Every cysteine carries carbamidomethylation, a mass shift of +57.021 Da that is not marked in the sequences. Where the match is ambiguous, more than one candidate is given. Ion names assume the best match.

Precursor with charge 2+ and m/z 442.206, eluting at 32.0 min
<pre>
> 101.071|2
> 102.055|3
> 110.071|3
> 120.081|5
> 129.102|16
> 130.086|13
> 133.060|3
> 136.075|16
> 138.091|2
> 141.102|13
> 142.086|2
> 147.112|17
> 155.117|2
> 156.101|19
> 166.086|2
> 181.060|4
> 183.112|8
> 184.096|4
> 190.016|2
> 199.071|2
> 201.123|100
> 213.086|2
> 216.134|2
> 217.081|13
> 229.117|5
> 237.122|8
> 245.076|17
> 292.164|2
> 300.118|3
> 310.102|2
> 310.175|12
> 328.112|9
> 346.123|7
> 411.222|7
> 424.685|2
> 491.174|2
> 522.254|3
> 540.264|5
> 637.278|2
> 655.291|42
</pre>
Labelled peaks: 147.112 (y1), 310.175 (y2), 411.222 (y3), 540.264 (y4), 655.291 (y5), 229.117 (b2), 129.102 (y1-H2O), 130.086 (y1-NH3), 292.164 (y2-H2O), 522.254 (y4-H2O), 637.278 (y5-H2O), 201.123 (a2), 217.081 (internal-DE-CO), 245.076 (internal-DE), 328.112 (internal-DET-H2O), 346.123 (internal-DET), 102.055 (immonium E), 136.075 (immonium Y)
Call: DIDETYK
Confidence: 99%
Modifications: none
Molecular formula: C38H58N8O16
Protein: BMA-LMN-1, isoform c (Bma-lmn-1, A0A1I9G628)
Residues: 287-293
Species: Brugia malayi
Measured neutral mass: 882.397 Da
Residues the ladder does not order: D1-I2

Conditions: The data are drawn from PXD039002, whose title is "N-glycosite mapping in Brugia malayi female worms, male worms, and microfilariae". Origin (species): Brugia malayi. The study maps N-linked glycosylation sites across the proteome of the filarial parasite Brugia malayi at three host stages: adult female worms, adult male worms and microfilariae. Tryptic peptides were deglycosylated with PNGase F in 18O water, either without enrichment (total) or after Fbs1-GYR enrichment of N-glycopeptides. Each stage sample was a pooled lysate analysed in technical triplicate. Experimental condition: material: microfilariae; time: microfilariae; treatment: PNGase F deglycosylation in 18O water; extract: total tryptic peptides (no enrichment). Cleavage enzyme: trypsin. Setup: Q Exactive, HCD.